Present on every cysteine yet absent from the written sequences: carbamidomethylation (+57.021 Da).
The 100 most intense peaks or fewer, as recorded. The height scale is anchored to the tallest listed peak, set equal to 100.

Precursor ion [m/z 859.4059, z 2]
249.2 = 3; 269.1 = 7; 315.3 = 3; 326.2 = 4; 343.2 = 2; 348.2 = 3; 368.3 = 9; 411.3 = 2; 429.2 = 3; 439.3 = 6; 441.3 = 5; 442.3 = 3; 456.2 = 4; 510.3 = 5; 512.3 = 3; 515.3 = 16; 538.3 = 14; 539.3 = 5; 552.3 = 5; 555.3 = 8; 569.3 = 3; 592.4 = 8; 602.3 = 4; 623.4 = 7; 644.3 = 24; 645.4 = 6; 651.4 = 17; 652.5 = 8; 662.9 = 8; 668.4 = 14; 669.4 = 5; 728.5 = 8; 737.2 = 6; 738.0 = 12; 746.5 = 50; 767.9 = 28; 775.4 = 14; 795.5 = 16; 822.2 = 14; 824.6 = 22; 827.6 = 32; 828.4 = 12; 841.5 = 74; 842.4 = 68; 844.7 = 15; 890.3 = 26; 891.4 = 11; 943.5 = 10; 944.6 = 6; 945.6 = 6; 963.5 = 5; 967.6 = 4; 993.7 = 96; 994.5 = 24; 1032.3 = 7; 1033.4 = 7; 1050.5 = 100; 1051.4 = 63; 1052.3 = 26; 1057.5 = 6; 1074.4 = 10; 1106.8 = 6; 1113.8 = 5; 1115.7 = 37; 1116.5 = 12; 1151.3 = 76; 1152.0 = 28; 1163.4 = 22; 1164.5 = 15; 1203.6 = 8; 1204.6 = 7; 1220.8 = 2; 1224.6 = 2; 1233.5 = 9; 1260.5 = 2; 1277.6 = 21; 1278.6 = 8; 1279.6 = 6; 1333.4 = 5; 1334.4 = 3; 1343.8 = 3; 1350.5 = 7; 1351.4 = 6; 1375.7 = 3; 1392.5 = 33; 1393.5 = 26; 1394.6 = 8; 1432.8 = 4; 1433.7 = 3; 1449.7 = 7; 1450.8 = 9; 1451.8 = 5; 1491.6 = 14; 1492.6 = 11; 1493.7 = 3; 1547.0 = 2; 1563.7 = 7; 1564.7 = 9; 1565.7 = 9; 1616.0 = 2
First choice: ILVDNLCDMEM(ox)VNK(+8), 99%
Molecular formula: C64[13C]6H120N16[15N]2O25S3 | Monoisotopic mass: 1716.7976 Da | Precursor error: -0.2 ppm | Bonds covered: 12 of 13 | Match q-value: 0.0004 | Protein: Protein phosphatase 1 regulatory subunit 12A (PPP1R12A, O14974) | Position in protein: 250-263 | Species: Homo sapiens | Observed mass: 1716.797 Da | Stretches of unproven order: none
What each peak is:
1050.5 → y8
1051.4 → y8+i
746.5 → y12^2
1392.5 → y11
890.3 → y7
1393.5 → y11+i
644.3 → y5
1163.4 → y9
1277.6 → y10
651.4 → b6-NH3
515.3 → y4
1164.5 → y9+i
775.4 → y6
668.4 → b6
1491.6 → y12
538.3 → b5-NH3
828.4 → b7
891.4 → y7+i
1492.6 → y12+i
1074.4 → b9
943.5 → b8
368.3 → y3
652.5 → b6-NH3+i
1278.6 → y10+i
555.3 → b5
1203.6 → b10
1032.3 → y8-H2O
1563.7 → b13
269.1 → y2
1350.5 → b11
1449.7 → b12
1204.6 → b10+i
944.6 → b8+i
1057.5 → b9-NH3
1351.4 → b11+i
645.4 → y5+i
441.3 → b4
669.4 → b6+i
539.3 → b5-NH3+i
1333.4 → b11-NH3
326.2 → b3
1334.4 → b11-NH3+i
1260.5 → y10-NH3

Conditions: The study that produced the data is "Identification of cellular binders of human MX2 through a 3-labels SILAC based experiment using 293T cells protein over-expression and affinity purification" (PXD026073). The sample under study is from Homo sapiens. Recorded for this sample: strain: 293T; material: cell lysate; extract: streptavidin affinity purification. The digest was prepared with trypsin. For these measurements the instrument was LTQ Orbitrap Velos. The fragment scans are low resolution (about ±0.5 m/z).